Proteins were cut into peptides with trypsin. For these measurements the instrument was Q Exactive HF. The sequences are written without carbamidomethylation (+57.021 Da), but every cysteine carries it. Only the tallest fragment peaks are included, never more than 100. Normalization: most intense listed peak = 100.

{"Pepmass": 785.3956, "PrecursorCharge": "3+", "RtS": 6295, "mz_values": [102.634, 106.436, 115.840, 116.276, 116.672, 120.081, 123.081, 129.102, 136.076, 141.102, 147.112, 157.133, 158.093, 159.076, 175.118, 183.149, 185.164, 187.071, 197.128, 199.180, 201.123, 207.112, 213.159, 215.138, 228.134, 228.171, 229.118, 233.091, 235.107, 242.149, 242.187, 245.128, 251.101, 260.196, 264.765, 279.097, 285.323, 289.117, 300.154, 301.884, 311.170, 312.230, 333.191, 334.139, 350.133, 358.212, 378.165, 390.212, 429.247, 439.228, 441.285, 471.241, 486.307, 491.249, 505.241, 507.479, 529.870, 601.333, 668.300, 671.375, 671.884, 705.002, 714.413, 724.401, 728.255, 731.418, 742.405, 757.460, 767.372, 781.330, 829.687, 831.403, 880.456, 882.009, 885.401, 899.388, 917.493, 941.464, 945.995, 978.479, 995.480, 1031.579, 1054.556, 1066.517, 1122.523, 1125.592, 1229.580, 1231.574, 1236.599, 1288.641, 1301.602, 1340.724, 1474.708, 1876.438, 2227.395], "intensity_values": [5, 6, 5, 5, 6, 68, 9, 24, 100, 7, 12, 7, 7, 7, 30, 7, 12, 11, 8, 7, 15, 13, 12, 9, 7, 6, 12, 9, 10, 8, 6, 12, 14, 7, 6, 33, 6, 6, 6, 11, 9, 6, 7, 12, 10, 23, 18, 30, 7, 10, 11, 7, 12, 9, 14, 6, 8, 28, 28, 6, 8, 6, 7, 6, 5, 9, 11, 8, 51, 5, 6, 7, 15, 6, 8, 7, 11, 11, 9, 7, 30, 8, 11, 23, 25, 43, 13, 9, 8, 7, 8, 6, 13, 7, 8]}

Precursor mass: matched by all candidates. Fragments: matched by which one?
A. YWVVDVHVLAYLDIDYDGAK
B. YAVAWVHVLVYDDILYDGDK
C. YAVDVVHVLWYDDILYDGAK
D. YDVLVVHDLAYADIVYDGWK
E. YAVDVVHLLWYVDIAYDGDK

Selected: D, YDVLVVHDLAYADIVYDGWK.

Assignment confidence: 99%
Fragment annotation:
* 136.076 = Imm-Y
* 767.372 = y6
* 1125.592 = b10
* 279.097 = b2
* 390.212 = y3
* 995.480 = y8
* 668.300 = y5
* 129.102 = y1-H2O
* 1066.517 = y9
* 378.165 = b3
* 880.456 = y7
* 201.123 = internal DL-CO
* 505.241 = y4
* 251.101 = a2
* 1474.708 = b13
* 207.112 = internal AY-CO
* 1229.580 = y10
* 147.112 = y1
* 213.159 = internal VL
* 185.164 = internal VL-CO
* 229.118 = internal DL
* 1054.556 = b9
* 187.071 = internal AD
* 941.464 = b8
* 235.107 = internal AY
* 350.133 = internal YAD
* 491.249 = b4
* 333.191 = y2
* 471.241 = b8^2+
* 1288.641 = b11
* 159.076 = internal AD-CO
* 300.154 = internal DLA
* 671.375 = b6-H2O